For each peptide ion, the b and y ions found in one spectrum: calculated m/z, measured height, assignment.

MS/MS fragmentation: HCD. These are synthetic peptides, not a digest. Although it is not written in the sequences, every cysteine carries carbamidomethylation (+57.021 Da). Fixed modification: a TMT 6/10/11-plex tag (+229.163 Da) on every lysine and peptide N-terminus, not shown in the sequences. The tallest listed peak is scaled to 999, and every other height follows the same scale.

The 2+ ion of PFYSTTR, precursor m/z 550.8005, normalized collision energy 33
175.119	999 <y1>
276.167	90 <y2>
377.214	60 <y3>
464.246	90 <y4>
474.291	270 <b2>
627.310	160 <y5>
637.355	430 <b3>
724.387	290 <b4>
774.378	180 <y6>
825.434	340 <b5>
926.482	310 <b6>

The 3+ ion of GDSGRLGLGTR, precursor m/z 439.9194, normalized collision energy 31
175.119	190 <y1>
223.640	10 <y4^2+>
276.167	10 <y2>
287.192	10 <b1>
308.692	10 <y6^2+>
333.188	110 <y3>
351.690	190 <b5^2+>
402.219	519 <b2>
408.232	10 <b6^2+>
415.254	20 <y8^2+>
436.743	50 <b7^2+>
446.272	60 <y4>
458.770	999 <y9^2+>
489.251	50 <b3>
493.285	60 <b8^2+>
503.294	280 <y5>
516.283	20 <y10^2+>
521.796	140 <b9^2+>
546.272	70 <b4>
572.320	150 <b10^2+>
616.378	190 <y6>

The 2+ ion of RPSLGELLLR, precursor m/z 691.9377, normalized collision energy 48
175.119	999 <y1>
288.203	120 <y2>
370.734	70 <b5^2+>
386.271	280 <b1>
401.287	40 <y3>
435.256	569 <b6^2+>
491.798	100 <b7^2+>
514.371	180 <y4>
548.340	30 <b8^2+>
643.414	20 <y5>
700.435	60 <y6>
740.462	50 <b5>
813.519	30 <y7>
869.504	350 <b6>
900.551	30 <y8>
982.588	80 <b7>
997.604	290 <y9>
1095.672	20 <b8>

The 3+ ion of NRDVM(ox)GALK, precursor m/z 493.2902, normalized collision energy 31
245.184	80 <y2^2+>
250.661	100 <b2^2+>
308.174	999 <b3^2+>
309.213	20 <y4^2+>
344.213	450 <b1>
357.708	100 <b4^2+>
376.276	679 <y1>
382.731	60 <y5^2+>
431.226	140 <b5^2+>
459.737	70 <b6^2+>
489.360	679 <y2>
495.255	140 <b7^2+>
551.797	100 <b8^2+>
560.397	230 <y3>
567.829	20 <y8^2+>
615.341	100 <b3>
617.418	649 <y4>
714.410	30 <b4>
863.522	140 <y6>
978.549	20 <y7>
989.504	30 <b7>
1102.588	40 <b8>

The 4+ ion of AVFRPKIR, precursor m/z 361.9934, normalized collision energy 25
175.119	460 <y1>
248.176	200 <y4^3+>
288.203	50 <y2>
301.207	170 <b1>
323.234	20 <y3^2+>
349.233	30 <y6^3+>
352.226	210 <b4^2+>
371.760	999 <y4^2+>
382.255	30 <y7^3+>
386.590	110 <b6^3+>
400.276	330 <b2>
424.285	280 <b7^3+>
523.345	70 <y6^2+>
547.344	90 <b3>

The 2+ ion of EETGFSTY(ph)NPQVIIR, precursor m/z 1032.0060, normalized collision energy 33
175.119	999 <y1>
288.203	400 <y2>
359.213	769 <b1>
401.287	579 <y3>
488.255	929 <b2>
500.355	370 <y4>
589.303	440 <b3>
628.414	70 <y5>
646.325	350 <b4>
725.467	599 <y6>
793.393	529 <b5>
839.510	180 <y7>
880.425	300 <b6>
981.473	140 <b7>
1082.539	100 <y8>
1183.587	120 <y9>
1224.502	160 <b8>
1270.619	310 <y10>
1338.545	430 <b9>
1417.688	70 <y11>
1474.709	220 <y12>
1563.657	80 <b11>
1575.757	200 <y13>

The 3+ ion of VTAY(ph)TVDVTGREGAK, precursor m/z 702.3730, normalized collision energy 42
329.239	719 <b1>
376.276	410 <y1>
395.243	40 <y5^2+>
423.753	90 <y6^2+>
430.286	270 <b2>
447.313	130 <y2>
474.277	150 <y7^2+>
501.323	270 <b3>
504.334	450 <y3>
523.811	999 <y8^2+>
581.325	100 <y9^2+>
630.859	50 <y10^2+>
633.377	330 <y4>
681.383	70 <y11^2+>
744.353	170 <b4>
789.478	100 <y5>
838.416	80 <y13^2+>
845.401	160 <b5>
888.940	120 <y14^2+>
944.469	60 <b6>
947.547	60 <y7>
1046.616	60 <y8>
1059.496	270 <b7>
1158.565	30 <b8>
1161.642	60 <y9>
1361.759	30 <y11>

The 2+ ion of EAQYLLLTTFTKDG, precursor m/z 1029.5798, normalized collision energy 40
359.213	619 <b1>
430.250	450 <b2>
548.324	180 <y3>
558.308	999 <b3>
649.372	230 <y4>
721.372	819 <b4>
796.440	150 <y5>
834.456	719 <b5>
897.488	160 <y6>
947.540	450 <b6>
998.536	180 <y7>
1060.624	130 <b7>
1111.620	120 <y8>
1161.672	40 <b8>
1224.704	80 <y9>